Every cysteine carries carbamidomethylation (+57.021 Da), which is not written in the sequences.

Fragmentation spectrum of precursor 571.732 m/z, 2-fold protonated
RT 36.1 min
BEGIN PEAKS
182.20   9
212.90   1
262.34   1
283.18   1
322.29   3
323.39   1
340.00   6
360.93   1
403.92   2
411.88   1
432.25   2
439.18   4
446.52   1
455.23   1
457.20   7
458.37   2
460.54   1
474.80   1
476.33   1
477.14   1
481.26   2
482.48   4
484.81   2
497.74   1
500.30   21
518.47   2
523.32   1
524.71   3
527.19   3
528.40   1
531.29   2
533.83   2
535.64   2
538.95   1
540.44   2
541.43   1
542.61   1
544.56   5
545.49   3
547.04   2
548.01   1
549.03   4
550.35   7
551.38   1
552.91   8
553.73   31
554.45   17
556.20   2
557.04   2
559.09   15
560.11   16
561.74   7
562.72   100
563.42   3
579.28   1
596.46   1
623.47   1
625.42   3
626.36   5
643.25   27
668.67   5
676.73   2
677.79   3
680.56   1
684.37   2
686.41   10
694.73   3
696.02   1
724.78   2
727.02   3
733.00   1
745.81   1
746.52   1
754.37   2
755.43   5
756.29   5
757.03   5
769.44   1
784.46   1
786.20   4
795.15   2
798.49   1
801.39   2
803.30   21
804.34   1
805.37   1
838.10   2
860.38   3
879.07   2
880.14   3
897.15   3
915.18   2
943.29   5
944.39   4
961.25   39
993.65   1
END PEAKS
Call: LNGGDWCGTY
Match probability: 99%
Chemical formula: C49H67N13O17S; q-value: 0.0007; Source protein: Uncharacterized protein (BN1708_006741, A0A0G4KN56); Protein positions: 163-172; Species: Verticillium longisporum; Precursor neutral mass: 1141.449 Da; Termini: one end was not made by the enzyme; Order not shown by the fragments: L1-N2, G3-D5
Fragment annotation: precursor-H2O^2+ at 562.72; b9 at 961.25; b6 at 643.25; b7 at 803.30; y4 at 500.30; y5 at 686.41; y1 at 182.20; b5 at 457.20; y3 at 340.00; b6-NH3 at 626.36; b9-H2O at 943.29; b7-NH3 at 786.20; b5-H2O at 439.18; b8 at 860.38; y8 at 915.18; b5 isotope at 458.37; b7 isotope at 804.34

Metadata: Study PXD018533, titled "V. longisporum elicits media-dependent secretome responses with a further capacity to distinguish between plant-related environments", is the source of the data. The sample was prepared from Verticillium longisporum. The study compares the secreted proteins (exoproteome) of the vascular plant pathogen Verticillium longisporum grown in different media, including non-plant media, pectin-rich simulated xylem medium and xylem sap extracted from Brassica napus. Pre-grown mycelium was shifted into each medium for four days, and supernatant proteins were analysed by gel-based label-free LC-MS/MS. Protease for the digest: trypsin. Fragmentation by CID; spectra measured on LTQ Orbitrap Velos. Low-resolution MS/MS; allow 0.5 m/z on fragment masses.